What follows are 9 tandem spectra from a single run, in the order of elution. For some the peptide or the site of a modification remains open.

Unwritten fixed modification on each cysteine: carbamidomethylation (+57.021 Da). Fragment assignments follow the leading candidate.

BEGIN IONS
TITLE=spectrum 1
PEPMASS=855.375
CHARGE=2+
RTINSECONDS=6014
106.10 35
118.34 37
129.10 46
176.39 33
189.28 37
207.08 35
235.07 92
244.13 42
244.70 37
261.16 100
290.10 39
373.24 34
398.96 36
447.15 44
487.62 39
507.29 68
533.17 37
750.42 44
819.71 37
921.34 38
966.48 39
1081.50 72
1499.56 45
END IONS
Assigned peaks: y2 (261.16) | y4 (507.29) | y7 (750.42) | y9 (966.48) | y10 (1081.50) | b2 (235.07) | y1-H2O (129.10) | y2-NH3 (244.13) | b4-H2O (447.15) | a2 (207.08)
Call: M[Oxidation]STEYDSEGSVFVNK selected as M+1 [probable, 90%]
Modified residues: oxidation on M1

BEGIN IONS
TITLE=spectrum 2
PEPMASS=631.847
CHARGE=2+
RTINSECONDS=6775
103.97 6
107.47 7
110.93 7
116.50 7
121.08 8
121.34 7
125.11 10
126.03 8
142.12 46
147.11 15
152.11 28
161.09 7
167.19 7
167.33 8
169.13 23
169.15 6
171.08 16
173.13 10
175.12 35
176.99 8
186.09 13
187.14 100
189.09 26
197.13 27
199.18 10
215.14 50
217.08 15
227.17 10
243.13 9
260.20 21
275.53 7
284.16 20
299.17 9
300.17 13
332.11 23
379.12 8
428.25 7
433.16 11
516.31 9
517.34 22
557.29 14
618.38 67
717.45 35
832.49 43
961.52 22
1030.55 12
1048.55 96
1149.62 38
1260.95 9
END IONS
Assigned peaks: y1 (147.11) | y2 (260.20) | y5 (517.34) | y6 (618.38) | y7 (717.45) | y8 (832.49) | y9 (961.52) | y10 (1048.55) | y11 (1149.62) | b2 (215.14) | y10-H2O (1030.55) | b2-H2O (197.13) | b3-H2O (284.16) | a2 (187.14) | int(TS-CO) (161.09) | int(TS-H2O) (171.08) | int(TS) (189.09) | int(SE) (217.08) | int(SED) (332.11) | int(TSED) (433.16)
Call: LTSEDVTGTVLK [secure, 99%]
Modified residues: none
Peptide ends: one end was not made by the enzyme

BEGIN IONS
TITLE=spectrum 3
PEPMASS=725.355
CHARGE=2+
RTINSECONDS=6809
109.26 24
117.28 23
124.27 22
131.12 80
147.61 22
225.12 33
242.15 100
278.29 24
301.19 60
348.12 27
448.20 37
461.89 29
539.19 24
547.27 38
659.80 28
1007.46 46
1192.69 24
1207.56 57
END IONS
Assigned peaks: y4 (448.20) | y5 (547.27) | y9 (1007.46) | y11 (1207.56) | b2 (242.15) | y12-NH3++ (659.80) | b2-NH3 (225.12) | int(TDM) (348.12)
Call: LQAETDMIVDADK selected as M+1 [probable, 90%]
Modified residues: none

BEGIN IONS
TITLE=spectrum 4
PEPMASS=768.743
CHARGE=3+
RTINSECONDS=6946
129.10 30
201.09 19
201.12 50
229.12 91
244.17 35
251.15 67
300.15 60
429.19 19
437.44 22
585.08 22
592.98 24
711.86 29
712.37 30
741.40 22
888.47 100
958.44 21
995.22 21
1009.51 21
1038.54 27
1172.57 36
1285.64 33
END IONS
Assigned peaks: y2 (244.17) | y16++ (888.47) | b2 (229.12) | b3 (300.15) | y1-H2O (129.10) | a2 (201.12) | int(EA) (201.09)
Call: VEAVEPPVETKEEVPPTVEPK selected as M+1 [uncertain, 60%]

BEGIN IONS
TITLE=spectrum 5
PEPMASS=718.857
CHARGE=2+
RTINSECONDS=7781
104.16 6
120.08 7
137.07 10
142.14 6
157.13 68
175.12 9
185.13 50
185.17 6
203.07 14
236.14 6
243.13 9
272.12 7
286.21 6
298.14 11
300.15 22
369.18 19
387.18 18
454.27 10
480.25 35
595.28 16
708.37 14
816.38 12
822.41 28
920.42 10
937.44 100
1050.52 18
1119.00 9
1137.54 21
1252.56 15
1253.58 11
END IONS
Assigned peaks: y1 (175.12) | y4 (480.25) | y5 (595.28) | y6 (708.37) | y7 (822.41) | y8 (937.44) | y9 (1050.52) | y10 (1137.54) | b2 (185.13) | b3 (300.15) | b4 (387.18) | y8-NH3 (920.42) | b4-H2O (369.18) | a2 (157.13) | int(DS) (203.07)
Call: ALDSLN[Deamidated]NLDYAAR [probable, 95%]
Modified residues: deamidation on N6

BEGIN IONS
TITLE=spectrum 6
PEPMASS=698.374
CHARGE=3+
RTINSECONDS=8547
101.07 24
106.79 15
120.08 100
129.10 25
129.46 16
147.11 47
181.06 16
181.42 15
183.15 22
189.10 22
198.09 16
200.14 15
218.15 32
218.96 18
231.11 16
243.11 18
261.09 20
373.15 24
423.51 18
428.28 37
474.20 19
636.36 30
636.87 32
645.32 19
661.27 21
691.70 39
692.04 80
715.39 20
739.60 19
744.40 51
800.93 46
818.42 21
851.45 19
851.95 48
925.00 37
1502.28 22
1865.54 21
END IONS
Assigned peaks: y1 (147.11) | y2 (218.15) | y4 (428.28) | y11++ (636.36) | y13++ (744.40) | y14++ (800.93) | y15++ (851.45) | y16++ (925.00) | b2 (243.11) | y1-H2O (129.10) | y2-H2O (200.14) | b3-NH3 (373.15) | b4-NH3 (474.20) | a1 (101.07) | precursor-H2O+++ (691.70) | F immonium (120.08) | precursor-H2O+++ 13C (692.04) | y15++ 13C (851.95)
Call: QNFTLTDDRFPLSQPIAK selected as M+2 [probable, 90%]
Modified residues: none

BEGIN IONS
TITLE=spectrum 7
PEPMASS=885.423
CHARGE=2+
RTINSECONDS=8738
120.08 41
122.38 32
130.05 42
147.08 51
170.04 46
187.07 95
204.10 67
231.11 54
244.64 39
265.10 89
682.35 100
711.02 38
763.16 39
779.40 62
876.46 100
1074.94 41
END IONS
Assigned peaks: y1 (147.08) | y2 (204.10) | y8 (682.35) | y9 (779.40) | y10 (876.46) | y1-NH3 (130.05) | y2-NH3 (187.07) | F immonium (120.08)
Call: DLTFENSSPPPPGGAVGQ [probable, 90%]
Modified residues: none
Peptide ends: one end was not made by the enzyme

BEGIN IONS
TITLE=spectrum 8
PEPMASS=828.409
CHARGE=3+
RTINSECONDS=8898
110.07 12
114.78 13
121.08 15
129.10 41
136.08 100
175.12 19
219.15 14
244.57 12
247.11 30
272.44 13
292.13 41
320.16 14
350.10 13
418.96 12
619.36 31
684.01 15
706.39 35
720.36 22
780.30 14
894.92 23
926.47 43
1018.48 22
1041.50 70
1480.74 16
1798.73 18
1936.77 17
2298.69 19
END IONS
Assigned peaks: y1 (175.12) | y5 (619.36) | y6 (706.39) | y8 (926.47) | y9 (1041.50) | y16++ (894.92) | b3 (320.16) | a2 (129.10) | int(YQ) (292.13) | Y immonium (136.08)
Call: GVYQFVDKYGANVDGYSPIYAR selected as M+1 [probable, 85%]
Modified residues: none

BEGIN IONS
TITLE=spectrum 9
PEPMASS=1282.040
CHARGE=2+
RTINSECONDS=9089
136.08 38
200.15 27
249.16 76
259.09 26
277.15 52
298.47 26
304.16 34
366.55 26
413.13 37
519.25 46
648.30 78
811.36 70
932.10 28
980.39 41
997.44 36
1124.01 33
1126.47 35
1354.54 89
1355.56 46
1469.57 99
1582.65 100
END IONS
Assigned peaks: y2 (304.16) | y4 (519.25) | y5 (648.30) | y6 (811.36) | y7 (997.44) | y8 (1126.47) | y11 (1354.54) | y12 (1469.57) | y13 (1582.65) | b2 (277.15) | b8 (980.39) | a2 (249.16) | int(EE) (259.09) | Y immonium (136.08)
Call: YLEEGDCIIDGGNEWYENTER selected as M+1 [secure, 99%]
Modified residues: only the fixed ones

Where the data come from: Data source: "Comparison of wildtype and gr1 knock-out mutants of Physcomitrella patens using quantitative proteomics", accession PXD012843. In terms of species, the sample is from Physcomitrium patens. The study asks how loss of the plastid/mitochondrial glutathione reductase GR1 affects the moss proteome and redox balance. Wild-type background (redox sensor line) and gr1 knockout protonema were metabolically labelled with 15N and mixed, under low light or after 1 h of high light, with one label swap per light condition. The proteins were cleaved with trypsin. Which instrument and fragmentation? Q Exactive and HCD.